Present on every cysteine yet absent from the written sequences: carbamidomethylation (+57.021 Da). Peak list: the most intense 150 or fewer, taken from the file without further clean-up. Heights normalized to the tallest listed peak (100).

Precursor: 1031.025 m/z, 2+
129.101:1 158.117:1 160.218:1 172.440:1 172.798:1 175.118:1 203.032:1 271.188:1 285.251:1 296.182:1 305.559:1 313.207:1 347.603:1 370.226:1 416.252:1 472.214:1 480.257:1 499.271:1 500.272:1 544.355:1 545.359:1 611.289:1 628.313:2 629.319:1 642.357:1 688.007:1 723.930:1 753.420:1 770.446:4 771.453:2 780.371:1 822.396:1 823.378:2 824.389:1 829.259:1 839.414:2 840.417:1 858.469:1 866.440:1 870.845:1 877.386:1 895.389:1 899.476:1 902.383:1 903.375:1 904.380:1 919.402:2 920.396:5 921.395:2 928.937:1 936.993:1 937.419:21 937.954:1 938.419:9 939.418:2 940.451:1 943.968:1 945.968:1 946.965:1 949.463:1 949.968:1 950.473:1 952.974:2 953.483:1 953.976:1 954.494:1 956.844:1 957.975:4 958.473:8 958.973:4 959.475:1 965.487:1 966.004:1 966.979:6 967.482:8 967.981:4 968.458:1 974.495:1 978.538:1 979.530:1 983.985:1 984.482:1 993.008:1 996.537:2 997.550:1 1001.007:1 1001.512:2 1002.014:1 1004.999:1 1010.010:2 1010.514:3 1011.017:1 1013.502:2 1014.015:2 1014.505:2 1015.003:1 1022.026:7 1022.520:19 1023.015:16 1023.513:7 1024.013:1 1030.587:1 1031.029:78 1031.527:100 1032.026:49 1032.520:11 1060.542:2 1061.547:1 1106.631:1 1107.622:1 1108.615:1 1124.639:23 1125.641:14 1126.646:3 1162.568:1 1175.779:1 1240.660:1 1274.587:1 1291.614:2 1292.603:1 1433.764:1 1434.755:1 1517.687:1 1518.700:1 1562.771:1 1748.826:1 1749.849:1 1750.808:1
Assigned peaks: 544.355 y4+, 770.446 y6+, 899.476 y7+, 1124.639 y9+, 1433.764 y12+, 1562.771 y13+, 1748.826 y15+, 952.974 y16++, 313.207 b2+, 370.226 b3+, 499.271 b4+, 628.313 b5+, 822.396 b7+, 937.419 b8+, 1162.568 b10+, 1291.614 b11+, 1517.687 b13+, 823.378 b14++, 957.975 b16++, 129.101 y1-H2O+, 753.420 y6-NH3+, 1106.631 y9-H2O+, 1107.622 y9-NH3+, 943.968 y16-H2O++, 296.182 b2-NH3+, 611.289 b5-NH3+, 919.402 b8-H2O+, 920.396 b8-NH3+, 1274.587 b11-NH3+, 949.463 b16-NH3++, 1022.026 prec-H2O++, 1022.520 prec-NH3++, 1031.029 prec++, 472.214 int. RGEE, 500.272 b4+ iso1, 545.359 y4+ iso1, 629.319 b5+ iso1, 771.453 y6+ iso1, 921.395 b8-NH3+ iso1, 938.419 b8+ iso1, 939.418 b8+ iso2, 949.968 b16-NH3++ iso1, 950.473 b16-NH3++ iso2, 953.483 y16++ iso1, 953.976 y16++ iso2, 958.473 b16++ iso1, 958.973 b16++ iso2, 959.475 b16++ iso3, 1023.015 prec-NH3++ iso1, 1023.513 prec-NH3++ iso2, 1024.013 prec-NH3++ iso3, 1031.527 prec++ iso1, 1032.026 prec++ iso2, 1032.520 prec++ iso3, 1125.641 y9+ iso1, 1126.646 y9+ iso2, 1434.755 y12+ iso1
Peptide matches:
#1 RRGEEGHDPKEPEQLRK 0.99
PTMs: none
Theoretical neutral mass: 2060.0511 Da
Intensity explained: 86%
Backbone bonds with an ion: 12 of 16
From protein: Heterogeneous nuclear ribonucleoprotein A3 (HNRNPA3, P51991)
Location: 20-36
Species: Homo sapiens
Neutral mass: 2060.035 Da

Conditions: The sample was prepared from Homo sapiens. Sample conditions: run type: fraction series; strain: HEK293; material: cells; dose: 1 mg peptide; fraction: 04. enzyme=trypsin. Ions fragmented via HCD.